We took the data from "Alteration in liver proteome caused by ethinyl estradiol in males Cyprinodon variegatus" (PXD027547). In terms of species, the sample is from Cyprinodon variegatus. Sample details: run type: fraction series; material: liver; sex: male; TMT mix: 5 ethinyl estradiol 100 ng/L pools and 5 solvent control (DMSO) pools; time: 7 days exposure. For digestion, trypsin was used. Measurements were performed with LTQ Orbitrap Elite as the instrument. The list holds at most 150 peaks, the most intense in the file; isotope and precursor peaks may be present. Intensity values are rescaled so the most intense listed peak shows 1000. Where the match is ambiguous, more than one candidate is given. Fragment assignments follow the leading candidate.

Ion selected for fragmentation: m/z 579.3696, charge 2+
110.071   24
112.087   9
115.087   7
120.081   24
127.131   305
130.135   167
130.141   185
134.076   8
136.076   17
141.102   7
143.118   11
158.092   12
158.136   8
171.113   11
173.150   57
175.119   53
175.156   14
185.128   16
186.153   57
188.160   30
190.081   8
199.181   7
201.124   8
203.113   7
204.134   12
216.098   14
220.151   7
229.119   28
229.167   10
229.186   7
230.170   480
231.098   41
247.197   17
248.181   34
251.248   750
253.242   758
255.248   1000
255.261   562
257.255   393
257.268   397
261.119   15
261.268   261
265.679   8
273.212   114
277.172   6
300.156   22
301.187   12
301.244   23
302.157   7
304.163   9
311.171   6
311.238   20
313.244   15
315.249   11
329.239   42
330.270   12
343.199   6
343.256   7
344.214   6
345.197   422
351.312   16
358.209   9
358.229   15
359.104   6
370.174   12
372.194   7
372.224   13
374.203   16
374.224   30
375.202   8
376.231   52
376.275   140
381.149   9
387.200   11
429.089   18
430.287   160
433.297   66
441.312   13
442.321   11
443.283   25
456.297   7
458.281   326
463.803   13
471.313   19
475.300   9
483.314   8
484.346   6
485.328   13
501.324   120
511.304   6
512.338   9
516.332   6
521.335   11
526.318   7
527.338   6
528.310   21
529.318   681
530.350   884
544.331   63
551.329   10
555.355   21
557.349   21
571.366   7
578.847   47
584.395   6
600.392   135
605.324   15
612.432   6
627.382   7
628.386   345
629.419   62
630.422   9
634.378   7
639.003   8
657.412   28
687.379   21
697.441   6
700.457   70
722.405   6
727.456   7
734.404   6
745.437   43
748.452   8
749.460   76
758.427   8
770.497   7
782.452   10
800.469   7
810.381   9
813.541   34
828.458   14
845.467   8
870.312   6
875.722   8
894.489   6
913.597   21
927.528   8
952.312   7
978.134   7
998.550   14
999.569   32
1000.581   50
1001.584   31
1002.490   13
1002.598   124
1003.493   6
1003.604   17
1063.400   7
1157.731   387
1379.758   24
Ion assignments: 376.275 is y1+ +K[TMT6plex], 433.297 is y2+ +G, 530.350 is y3+ +P, 629.419 is y4+ +V, 700.457 is y5+ +A, 813.541 is y6+ +L, 345.197 is b1+ +[TMT6plex]-D, 458.281 is b2+ +L, 529.318 is b3+ +A, 628.386 is b4+ +V, 512.338 is y3-H2O+, 511.304 is b3-H2O+, 430.287 is a2+, 501.324 is a3+, 600.392 is a4+, 1157.731 is precursor+, 230.170 is intact tag, 127.131 is reporter, 130.135 is reporter, 130.141 is reporter, 630.422 is y4+ M+1
First choice: [TMT6plex]-DLAVPGK[TMT6plex] (secure)
Calculated mass: 1156.7222 Da; Precursor error: +2.2 ppm; Intensity explained: 44%; Protein match: Endoplasmic reticulum protein 44 (A0A3Q2GFW5); Position in protein: 338-344; Measured neutral mass: 1156.725 Da